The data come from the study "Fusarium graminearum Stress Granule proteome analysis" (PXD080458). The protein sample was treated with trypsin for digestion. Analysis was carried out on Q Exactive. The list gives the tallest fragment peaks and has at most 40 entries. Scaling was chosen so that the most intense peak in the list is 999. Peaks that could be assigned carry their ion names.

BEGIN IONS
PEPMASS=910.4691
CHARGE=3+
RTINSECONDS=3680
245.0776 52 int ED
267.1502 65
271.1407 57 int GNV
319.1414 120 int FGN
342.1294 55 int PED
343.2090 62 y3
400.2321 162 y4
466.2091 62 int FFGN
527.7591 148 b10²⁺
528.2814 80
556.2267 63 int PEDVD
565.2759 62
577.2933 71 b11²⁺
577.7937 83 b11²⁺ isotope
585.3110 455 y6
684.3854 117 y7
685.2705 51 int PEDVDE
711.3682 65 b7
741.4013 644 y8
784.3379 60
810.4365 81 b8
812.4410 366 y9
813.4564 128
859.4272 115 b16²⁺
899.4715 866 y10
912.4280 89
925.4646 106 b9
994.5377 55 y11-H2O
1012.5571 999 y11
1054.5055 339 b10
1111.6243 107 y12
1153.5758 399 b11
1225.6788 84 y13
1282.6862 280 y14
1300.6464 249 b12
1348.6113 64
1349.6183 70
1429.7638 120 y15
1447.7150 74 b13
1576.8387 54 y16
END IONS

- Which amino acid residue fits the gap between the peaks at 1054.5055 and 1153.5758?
  The difference is 99.0703, which corresponds to valine (V), residue mass 99.0684.

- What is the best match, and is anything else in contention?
  AGIKPEDVDEVFFGNVLSAGVGQGPAR - 99%

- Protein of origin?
  Acetyl-CoA acetyltransferase ERG10, cytosolic (ERG10, I1RY81, Gibberella zeae), residues 44 to 70.